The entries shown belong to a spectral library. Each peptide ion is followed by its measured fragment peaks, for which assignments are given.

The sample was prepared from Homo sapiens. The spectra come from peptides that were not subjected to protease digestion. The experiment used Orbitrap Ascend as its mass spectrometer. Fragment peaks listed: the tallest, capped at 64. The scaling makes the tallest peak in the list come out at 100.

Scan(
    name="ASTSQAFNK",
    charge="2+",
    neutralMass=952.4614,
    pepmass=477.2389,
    mz=[110.072, 113.071, 116.071, 120.081, 129.102, 130.086, 135.036, 136.076, 143.082, 147.113, 159.077, 159.113, 161.092, 171.077, 173.128, 183.113, 187.108, 189.087, 191.119, 198.087, 209.093, 216.098, 226.118, 242.114, 244.130, 261.156, 272.124, 287.136, 295.159, 311.137, 347.680, 355.186, 367.187, 380.193, 408.224, 413.248, 441.720, 468.236, 468.760, 479.262, 511.299, 589.312, 590.294, 598.330, 607.321, 609.303, 625.378, 653.374, 676.343, 694.353, 695.384, 709.361, 710.342, 760.372, 777.389, 779.365, 795.400, 797.372, 805.384, 846.413, 882.427, 892.415, 917.445, 953.590],
    intensity=[9, 11, 5, 9, 73, 12, 4, 6, 11, 16, 12, 5, 14, 12, 5, 4, 5, 11, 4, 4, 4, 5, 11, 12, 8, 41, 4, 5, 5, 4, 6, 4, 6, 4, 23, 13, 5, 4, 6, 50, 6, 5, 22, 6, 22, 5, 4, 9, 4, 100, 17, 5, 4, 14, 52, 7, 96, 37, 4, 30, 25, 5, 13, 61],
    label=["", "", "", "imm. F", "y1-18", "y1-17", "", "", "", "y1", "b2", "", "int ST-28", "int ST-18", "", "", "", "int ST", "", "int SQ-18", "", "int SQ", "", "b3-18", "y2-17", "y2", "", "int SQA", "", "", "y6^2+", "", "", "", "y3", "", "y8^2+", "prec-18^2+", "", "y4", "", "", "y5-17", "", "y5", "", "", "", "y6-18", "y6", "", "", "", "", "y7-18", "", "y7", "", "", "", "y8", "", "", ""]
)
How sure: confident

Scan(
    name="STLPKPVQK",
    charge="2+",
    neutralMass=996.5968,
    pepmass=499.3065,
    mz=[110.071, 116.071, 129.102, 130.086, 143.082, 147.113, 161.092, 169.061, 169.133, 171.077, 189.087, 219.134, 226.155, 240.134, 258.145, 270.145, 284.161, 316.692, 325.188, 347.228, 353.217, 354.165, 365.218, 375.697, 413.745, 416.714, 417.218, 418.208, 421.184, 422.277, 431.214, 440.719, 449.226, 449.724, 454.267, 471.293, 481.248, 490.253, 490.801, 535.321, 550.331, 568.346, 596.302, 599.388, 613.329, 623.319, 632.377, 640.327, 641.327, 678.428, 681.367, 696.440, 707.319, 711.416, 729.430, 778.385, 809.529, 812.463, 822.373, 849.452, 879.428, 978.501, 996.509, 997.602],
    intensity=[8, 2, 7, 3, 3, 4, 3, 3, 2, 4, 8, 2, 6, 2, 3, 2, 14, 2, 2, 2, 2, 3, 2, 3, 15, 2, 2, 2, 4, 3, 2, 4, 2, 3, 2, 22, 3, 7, 3, 2, 10, 2, 2, 4, 3, 3, 5, 4, 10, 3, 4, 100, 2, 2, 2, 11, 32, 9, 2, 2, 14, 42, 30, 86],
    label=["", "", "y1-18", "y1-17", "", "y1", "a2", "", "", "b2-18", "b2", "", "", "", "y2-17", "", "b3-18", "", "int PVQ", "", "b7-18^2+", "", "", "", "", "", "", "", "", "int PKPV", "", "", "", "", "y4-17", "y4", "", "", "", "", "int PKPVQ", "", "", "y5", "", "", "", "", "", "", "", "y6", "", "", "", "", "y7", "", "", "", "", "", "", "prec"]
)
How sure: confident

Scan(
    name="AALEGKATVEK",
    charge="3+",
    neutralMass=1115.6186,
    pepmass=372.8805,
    mz=[110.071, 115.087, 120.081, 129.055, 129.102, 130.086, 136.076, 143.082, 147.113, 157.134, 173.129, 185.129, 185.165, 201.123, 215.139, 221.081, 240.134, 243.134, 249.160, 251.150, 254.150, 258.144, 268.978, 276.155, 285.010, 287.007, 293.068, 341.037, 353.158, 355.070, 357.068, 368.193, 370.725, 371.241, 375.223, 397.256, 438.247, 457.279, 466.239, 469.242, 470.273, 476.271, 488.283, 500.284, 508.799, 540.943, 547.308, 568.308, 586.319, 594.338, 595.324, 612.346, 644.315, 675.404, 729.404, 732.426, 740.442, 743.454, 757.402, 843.460, 861.469, 903.504, 974.552, 1045.590],
    intensity=[13, 21, 5, 8, 94, 37, 32, 7, 26, 20, 8, 5, 24, 4, 26, 8, 9, 9, 9, 5, 4, 15, 8, 9, 31, 50, 4, 4, 12, 83, 100, 5, 5, 12, 5, 5, 5, 7, 6, 4, 4, 8, 4, 6, 6, 14, 29, 9, 8, 11, 5, 33, 6, 10, 6, 82, 24, 7, 7, 75, 66, 47, 28, 13],
    label=["", "a2", "", "", "y1-18", "y1-17", "", "b2", "y1", "", "", "", "", "", "", "", "", "", "", "", "", "y2-18", "", "y2", "", "", "", "", "", "", "", "", "", "", "y3", "", "", "", "", "", "", "y4", "", "", "", "", "y5", "", "", "", "", "", "", "y6", "", "y7", "", "", "", "y8-18", "y8", "", "y9", "y10"]
)
How sure: confident